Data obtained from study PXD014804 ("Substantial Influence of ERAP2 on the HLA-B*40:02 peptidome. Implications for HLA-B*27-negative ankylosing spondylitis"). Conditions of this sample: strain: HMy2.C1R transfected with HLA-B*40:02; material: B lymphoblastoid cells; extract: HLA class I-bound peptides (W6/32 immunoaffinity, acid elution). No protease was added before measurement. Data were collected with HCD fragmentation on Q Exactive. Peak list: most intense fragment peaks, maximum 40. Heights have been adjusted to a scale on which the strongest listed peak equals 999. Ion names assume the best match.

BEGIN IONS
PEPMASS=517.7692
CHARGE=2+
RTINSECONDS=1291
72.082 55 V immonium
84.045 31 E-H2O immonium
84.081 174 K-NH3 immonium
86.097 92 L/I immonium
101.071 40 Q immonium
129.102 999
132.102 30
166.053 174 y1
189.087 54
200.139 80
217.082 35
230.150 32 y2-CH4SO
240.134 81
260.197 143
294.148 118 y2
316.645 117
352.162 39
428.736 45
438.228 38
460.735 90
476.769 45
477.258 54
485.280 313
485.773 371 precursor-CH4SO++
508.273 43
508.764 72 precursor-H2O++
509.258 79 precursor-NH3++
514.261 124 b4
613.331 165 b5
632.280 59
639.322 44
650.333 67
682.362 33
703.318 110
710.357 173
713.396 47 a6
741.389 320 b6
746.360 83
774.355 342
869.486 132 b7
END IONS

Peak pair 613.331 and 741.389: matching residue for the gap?
For a gap of 128.058, the match is glutamine (Q), with residue mass 128.059.

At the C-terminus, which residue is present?
M (methionine).

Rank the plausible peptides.
1. RDIEVQKM(ox), 99%

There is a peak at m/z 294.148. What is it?
m/z 294.148, ion y2, the last 2 residues (KM), charge 1+.

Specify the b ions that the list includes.
b4, b5, b6 and b7.